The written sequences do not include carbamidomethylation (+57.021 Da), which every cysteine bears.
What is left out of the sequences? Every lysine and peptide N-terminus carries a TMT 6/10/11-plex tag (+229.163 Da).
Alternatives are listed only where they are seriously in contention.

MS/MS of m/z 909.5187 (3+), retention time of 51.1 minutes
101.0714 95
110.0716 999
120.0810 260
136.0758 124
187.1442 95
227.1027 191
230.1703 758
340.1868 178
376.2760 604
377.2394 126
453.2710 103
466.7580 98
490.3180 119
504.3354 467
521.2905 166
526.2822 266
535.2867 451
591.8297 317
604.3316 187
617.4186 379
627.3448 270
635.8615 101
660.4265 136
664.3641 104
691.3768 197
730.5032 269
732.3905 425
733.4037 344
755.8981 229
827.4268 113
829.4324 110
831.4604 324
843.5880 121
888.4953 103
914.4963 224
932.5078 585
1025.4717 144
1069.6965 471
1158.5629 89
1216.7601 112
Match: CTIQVTHLAQEFPEIIIQK - 0.99
Calculated monoisotopic mass: 2725.5243 Da | Precursor error: +3.7 ppm | Cleavages seen: 15 of 18 | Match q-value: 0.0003 | Source protein: Platelet endothelial cell adhesion molecule (PECAM1, P16284) | Residues: 256-274 | Protein's organism: Homo sapiens | Observed mass: 2725.534 Da
What each peak is:
- imm(H), 110.07
- intact tag, 230.17
- y1+, 376.28
- b6+, 932.51
- y2+, 504.34
- b7++, 535.29
- b4+, 732.39
- y3+, 617.42
- b5+, 831.46
- b8++, 591.83
- b9++, 627.34
- y4+, 730.50
- b7-H2O++, 526.28
- imm(F), 120.08
- b11++, 755.90
- b6-H2O+, 914.50
- b10++, 691.38
- PE internal, 227.10
- b3+, 604.33
- PEI internal, 340.19
- y5+, 843.59
- y8+, 1216.76
- b12++, 829.43
- PEII internal, 453.27
- imm(Q), 101.07

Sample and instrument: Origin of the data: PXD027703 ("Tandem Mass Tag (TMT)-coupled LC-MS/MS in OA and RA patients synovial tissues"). The biological material was derived from Homo sapiens. Recorded for this sample: run type: fraction series; material: synovial tissue; mixed groups: rheumatoid arthritis pools and osteoarthritis pools; extract: high pH reversed-phase peptide fraction. For digestion, trypsin was used. The instrument in this experiment was Q Exactive; ions were fragmented by HCD.